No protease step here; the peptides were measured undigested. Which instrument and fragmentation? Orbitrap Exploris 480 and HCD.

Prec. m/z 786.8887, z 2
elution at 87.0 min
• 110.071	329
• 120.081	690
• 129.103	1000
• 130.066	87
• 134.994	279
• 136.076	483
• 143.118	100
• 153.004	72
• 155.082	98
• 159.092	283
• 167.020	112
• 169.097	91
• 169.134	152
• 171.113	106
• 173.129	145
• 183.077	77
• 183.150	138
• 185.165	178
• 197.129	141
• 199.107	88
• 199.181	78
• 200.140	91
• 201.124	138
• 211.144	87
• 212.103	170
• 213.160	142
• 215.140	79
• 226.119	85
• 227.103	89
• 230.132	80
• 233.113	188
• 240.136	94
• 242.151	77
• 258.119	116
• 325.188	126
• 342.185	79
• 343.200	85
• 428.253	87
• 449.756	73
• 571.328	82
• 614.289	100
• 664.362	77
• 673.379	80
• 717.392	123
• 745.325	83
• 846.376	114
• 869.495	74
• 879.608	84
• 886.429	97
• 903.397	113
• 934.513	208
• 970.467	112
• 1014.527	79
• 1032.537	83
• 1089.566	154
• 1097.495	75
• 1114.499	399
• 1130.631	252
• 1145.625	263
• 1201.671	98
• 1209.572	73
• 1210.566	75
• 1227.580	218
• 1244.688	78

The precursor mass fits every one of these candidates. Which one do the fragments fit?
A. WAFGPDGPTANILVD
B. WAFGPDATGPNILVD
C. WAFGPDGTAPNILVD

Answer: B, WAFGPDATGPNILVD. The counts of b and y ions that match are 5 for A, 8 for B and 6 for C.

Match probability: 99%
Ions assigned: {"immonium F": 120.081, "immonium W": 159.092, "a2": 230.132, "y2": 233.113, "b2": 258.119, "int. PNI": 325.188, "b7": 745.325, "b8": 846.376, "b9": 903.397, "y10": 1014.527, "b11": 1114.499, "b12-H2O": 1209.572, "b12-NH3": 1210.566, "b12": 1227.580}